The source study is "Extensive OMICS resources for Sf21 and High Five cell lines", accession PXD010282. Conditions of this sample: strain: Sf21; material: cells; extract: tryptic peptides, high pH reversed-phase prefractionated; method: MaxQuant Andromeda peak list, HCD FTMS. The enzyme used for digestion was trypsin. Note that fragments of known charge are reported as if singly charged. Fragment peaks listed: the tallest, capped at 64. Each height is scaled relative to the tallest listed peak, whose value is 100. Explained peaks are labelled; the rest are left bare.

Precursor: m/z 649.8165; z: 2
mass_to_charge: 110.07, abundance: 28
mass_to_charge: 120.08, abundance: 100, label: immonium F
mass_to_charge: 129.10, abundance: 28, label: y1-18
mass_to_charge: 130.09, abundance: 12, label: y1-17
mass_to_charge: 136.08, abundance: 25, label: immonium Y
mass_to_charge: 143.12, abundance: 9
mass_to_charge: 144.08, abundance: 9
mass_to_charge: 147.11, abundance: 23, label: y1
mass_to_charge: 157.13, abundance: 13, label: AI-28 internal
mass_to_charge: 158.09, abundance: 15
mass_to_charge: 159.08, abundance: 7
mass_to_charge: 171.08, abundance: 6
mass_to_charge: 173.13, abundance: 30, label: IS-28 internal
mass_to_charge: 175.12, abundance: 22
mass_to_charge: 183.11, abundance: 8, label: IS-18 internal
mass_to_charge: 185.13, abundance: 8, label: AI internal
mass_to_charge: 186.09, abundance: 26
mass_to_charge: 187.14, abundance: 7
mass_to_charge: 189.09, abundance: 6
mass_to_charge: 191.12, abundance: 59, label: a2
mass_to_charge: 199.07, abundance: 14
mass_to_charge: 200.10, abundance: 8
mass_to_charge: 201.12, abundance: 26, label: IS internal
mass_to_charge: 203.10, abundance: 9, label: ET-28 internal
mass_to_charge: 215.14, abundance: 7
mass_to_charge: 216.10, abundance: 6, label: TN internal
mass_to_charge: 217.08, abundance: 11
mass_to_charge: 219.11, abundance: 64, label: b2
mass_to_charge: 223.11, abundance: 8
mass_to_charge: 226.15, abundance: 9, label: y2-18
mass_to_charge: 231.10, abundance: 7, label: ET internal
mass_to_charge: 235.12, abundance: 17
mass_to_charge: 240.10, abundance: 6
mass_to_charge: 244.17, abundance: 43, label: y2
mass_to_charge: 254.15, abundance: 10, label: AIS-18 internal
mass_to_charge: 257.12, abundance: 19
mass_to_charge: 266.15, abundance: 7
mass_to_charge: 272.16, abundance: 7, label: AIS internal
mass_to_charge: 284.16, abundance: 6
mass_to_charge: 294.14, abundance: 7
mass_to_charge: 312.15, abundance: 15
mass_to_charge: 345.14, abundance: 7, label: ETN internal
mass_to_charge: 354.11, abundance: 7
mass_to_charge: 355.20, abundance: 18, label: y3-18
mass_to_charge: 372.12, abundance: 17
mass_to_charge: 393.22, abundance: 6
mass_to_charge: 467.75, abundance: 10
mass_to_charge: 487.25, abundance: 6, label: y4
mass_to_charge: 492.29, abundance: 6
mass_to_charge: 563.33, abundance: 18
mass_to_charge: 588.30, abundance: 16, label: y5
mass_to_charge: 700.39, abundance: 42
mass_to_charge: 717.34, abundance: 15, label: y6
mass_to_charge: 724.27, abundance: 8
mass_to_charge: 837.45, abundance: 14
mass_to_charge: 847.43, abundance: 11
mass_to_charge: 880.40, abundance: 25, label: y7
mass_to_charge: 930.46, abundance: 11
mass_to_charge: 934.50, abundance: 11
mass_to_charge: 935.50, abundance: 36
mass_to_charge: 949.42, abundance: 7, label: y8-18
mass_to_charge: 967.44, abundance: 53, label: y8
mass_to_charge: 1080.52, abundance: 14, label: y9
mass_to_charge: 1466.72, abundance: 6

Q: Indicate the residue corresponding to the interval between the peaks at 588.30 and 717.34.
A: Peak-to-peak difference 129.04; matches glutamate (E), residue mass 129.04.

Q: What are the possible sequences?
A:
#1 FAISYETNEPK - 99%

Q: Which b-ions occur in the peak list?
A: b2.

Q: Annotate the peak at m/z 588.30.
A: m/z 588.30 = y5; the last 5 residues (TNEPK), charge 1+.

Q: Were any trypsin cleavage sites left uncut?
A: No.

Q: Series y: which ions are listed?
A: y1, y2, y4, y5, y6, y7, y8 and y9.